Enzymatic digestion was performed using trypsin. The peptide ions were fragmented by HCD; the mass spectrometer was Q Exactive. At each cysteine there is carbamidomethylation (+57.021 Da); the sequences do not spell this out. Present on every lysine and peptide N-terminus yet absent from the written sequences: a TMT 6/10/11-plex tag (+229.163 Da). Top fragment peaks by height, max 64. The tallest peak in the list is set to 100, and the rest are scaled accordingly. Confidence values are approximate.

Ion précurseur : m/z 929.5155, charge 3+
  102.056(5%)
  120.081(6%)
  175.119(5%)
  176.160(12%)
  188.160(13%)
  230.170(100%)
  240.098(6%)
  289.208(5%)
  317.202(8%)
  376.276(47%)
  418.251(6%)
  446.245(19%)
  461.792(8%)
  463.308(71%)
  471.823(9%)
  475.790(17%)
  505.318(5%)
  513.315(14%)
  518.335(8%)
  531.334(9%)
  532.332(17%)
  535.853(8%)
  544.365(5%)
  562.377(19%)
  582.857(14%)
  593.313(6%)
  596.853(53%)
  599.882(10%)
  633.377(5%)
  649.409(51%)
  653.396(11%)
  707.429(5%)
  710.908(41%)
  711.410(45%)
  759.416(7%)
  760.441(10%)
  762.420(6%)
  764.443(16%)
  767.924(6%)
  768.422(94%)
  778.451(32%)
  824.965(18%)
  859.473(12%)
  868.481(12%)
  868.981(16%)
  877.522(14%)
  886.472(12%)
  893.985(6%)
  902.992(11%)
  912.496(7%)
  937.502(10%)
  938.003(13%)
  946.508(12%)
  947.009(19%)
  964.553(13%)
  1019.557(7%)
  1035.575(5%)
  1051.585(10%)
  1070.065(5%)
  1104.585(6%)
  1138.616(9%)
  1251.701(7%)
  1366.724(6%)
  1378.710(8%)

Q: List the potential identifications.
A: SEFKLEIDDLSSSVESVSK
Assignment confidence: firm, 99%
Close rivals: nothing close

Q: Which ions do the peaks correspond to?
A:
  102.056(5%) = Imm-E
  120.081(6%) = Imm-F
  175.119(5%) = none
  176.160(12%) = none
  188.160(13%) = none
  230.170(100%) = intact tag
  240.098(6%) = none
  289.208(5%) = a1
  317.202(8%) = b1
  376.276(47%) = y1
  418.251(6%) = a2
  446.245(19%) = b2
  461.792(8%) = none
  463.308(71%) = y2
  471.823(9%) = none
  475.790(17%) = b4 2+
  505.318(5%) = none
  513.315(14%) = none
  518.335(8%) = none
  531.334(9%) = none
  532.332(17%) = b5 2+
  535.853(8%) = none
  544.365(5%) = y3-H2O
  562.377(19%) = y3
  582.857(14%) = none
  593.313(6%) = b3
  596.853(53%) = b6 2+
  599.882(10%) = none
  633.377(5%) = none
  649.409(51%) = y4
  653.396(11%) = b7 2+
  707.429(5%) = none
  710.908(41%) = b8 2+
  711.410(45%) = b8 2+ iso1
  759.416(7%) = b9-H2O 2+
  760.441(10%) = y5-H2O
  762.420(6%) = none
  764.443(16%) = none
  767.924(6%) = none
  768.422(94%) = b9 2+
  778.451(32%) = y5
  824.965(18%) = b10 2+
  859.473(12%) = b11-H2O 2+
  868.481(12%) = b11 2+
  868.981(16%) = b11 2+ iso1
  877.522(14%) = y6
  886.472(12%) = none
  893.985(6%) = none
  902.992(11%) = b12-H2O 2+
  912.496(7%) = none
  937.502(10%) = none
  938.003(13%) = none
  946.508(12%) = b13-H2O 2+
  947.009(19%) = b13-H2O 2+ iso1
  964.553(13%) = y7
  1019.557(7%) = none
  1035.575(5%) = none
  1051.585(10%) = y8
  1070.065(5%) = none
  1104.585(6%) = none
  1138.616(9%) = y9
  1251.701(7%) = y10
  1366.724(6%) = y11
  1378.710(8%) = none

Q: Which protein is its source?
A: Myosin-3 (Myh3, P13541), residues 1223 to 1241.

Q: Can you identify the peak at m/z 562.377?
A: The peak at m/z 562.377 is y3: the last 3 residues (VSK), charge 1+.